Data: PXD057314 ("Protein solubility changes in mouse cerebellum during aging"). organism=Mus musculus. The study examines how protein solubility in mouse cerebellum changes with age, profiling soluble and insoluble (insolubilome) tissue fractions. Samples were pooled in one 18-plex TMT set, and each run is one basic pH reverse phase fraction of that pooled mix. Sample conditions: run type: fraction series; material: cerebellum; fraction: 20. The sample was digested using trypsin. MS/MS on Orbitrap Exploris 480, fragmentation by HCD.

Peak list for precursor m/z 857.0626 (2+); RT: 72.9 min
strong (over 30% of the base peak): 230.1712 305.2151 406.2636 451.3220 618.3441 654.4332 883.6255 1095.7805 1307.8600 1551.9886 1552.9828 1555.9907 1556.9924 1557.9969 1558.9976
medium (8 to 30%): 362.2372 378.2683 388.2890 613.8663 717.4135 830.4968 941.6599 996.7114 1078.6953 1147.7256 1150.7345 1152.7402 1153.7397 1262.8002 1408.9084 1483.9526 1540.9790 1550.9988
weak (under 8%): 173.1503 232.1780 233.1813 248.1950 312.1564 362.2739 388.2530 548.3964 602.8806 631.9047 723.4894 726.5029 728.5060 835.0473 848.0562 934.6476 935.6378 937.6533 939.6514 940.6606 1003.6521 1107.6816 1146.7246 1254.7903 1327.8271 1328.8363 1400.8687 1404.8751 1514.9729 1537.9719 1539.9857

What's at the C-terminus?
That is lysine (K).

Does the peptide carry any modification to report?
Yes, namely a TMTpro tag on the N-terminus, a TMTpro tag on K6 and a TMTpro tag on K7.

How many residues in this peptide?
7 amino acid residues.

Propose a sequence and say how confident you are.
[+304.2071]-TPDVLK[+304.2071]K[+304.2071] 98%

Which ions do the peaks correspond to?
451.3220 y1, 883.6255 y2, 996.7114 y3, 1095.7805 y4, 548.3964 y4++, 1307.8600 y6, 654.4332 y6++, 406.2636 b1, 618.3441 b3, 717.4135 b4, 830.4968 b5, 1262.8002 b6, 631.9047 b6++, 378.2683 a1, 848.0562 prec-H2O++, 312.1564 int(PDV), 305.2151 cleaved tag

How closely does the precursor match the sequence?
Using the theoretical m/z of 857.0582, one obtains an error of +5.2 ppm.

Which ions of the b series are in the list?
b1, b3, b4, b5 and b6.

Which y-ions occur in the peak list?
y1, y2, y3, y4 and y6.